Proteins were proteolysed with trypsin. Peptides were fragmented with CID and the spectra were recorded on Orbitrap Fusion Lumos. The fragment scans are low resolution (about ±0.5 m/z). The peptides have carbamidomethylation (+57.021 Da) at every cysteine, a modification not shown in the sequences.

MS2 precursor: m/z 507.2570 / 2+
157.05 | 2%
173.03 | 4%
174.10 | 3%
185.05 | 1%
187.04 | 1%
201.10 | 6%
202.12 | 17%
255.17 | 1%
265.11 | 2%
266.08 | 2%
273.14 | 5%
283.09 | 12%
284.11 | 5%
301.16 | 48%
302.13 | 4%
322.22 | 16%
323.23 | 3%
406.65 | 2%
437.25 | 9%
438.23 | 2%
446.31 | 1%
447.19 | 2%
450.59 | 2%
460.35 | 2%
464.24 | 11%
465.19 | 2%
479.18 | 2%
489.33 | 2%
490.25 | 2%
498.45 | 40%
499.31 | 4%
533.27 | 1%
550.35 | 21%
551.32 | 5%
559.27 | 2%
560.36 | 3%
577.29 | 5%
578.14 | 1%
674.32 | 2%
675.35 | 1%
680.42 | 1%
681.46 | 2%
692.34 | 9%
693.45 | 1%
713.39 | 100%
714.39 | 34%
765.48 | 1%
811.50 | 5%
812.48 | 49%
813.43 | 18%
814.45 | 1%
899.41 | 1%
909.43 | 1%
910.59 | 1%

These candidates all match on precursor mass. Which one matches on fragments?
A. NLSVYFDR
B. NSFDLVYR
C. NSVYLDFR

Answer: C
b and y ions matched to peaks: 4 for A, 9 for B and 13 for C.

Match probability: 99%
Labelled peaks:
322.22 y2
437.25 y3
550.35 y4
713.39 y5
812.48 y6
406.65 y6²⁺
202.12 b2
301.16 b3
464.24 b4
577.29 b5
692.34 b6
283.09 b3-H2O
560.36 b5-NH3
273.14 a3
811.50 a7
498.45 parent-H2O²⁺
438.23 y3+i
465.19 b4+i
551.32 y4+i
578.14 b5+i
693.45 b6+i
714.39 y5+i
813.43 y6+i